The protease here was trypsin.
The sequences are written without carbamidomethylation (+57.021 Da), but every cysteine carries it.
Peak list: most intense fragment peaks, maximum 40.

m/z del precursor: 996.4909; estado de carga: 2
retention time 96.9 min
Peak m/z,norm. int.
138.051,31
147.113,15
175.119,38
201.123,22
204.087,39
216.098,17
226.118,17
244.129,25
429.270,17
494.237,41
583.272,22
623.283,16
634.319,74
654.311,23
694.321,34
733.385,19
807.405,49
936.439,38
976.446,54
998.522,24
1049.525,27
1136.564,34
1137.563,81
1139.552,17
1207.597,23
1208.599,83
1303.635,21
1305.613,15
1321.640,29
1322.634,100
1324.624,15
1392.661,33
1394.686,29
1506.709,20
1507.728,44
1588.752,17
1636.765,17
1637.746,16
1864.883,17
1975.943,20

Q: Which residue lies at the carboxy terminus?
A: R (arginine).

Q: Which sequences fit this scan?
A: KDLENANASLELAETSMR, 99%

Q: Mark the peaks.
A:
mz,ion
807.405,y7
494.237,y4
175.119,y1
936.439,y8
694.321,y6
1136.564,y10
1392.661,y13
1321.640,y12
1049.525,y9
244.129,b2
654.311,b6-NH3
1207.597,y11
583.272,b5-NH3
1303.635,y12-H2O
1506.709,y14
226.118,b2-H2O
623.283,y5

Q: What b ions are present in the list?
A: b2.

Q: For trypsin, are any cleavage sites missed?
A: 1 skipped, after K1.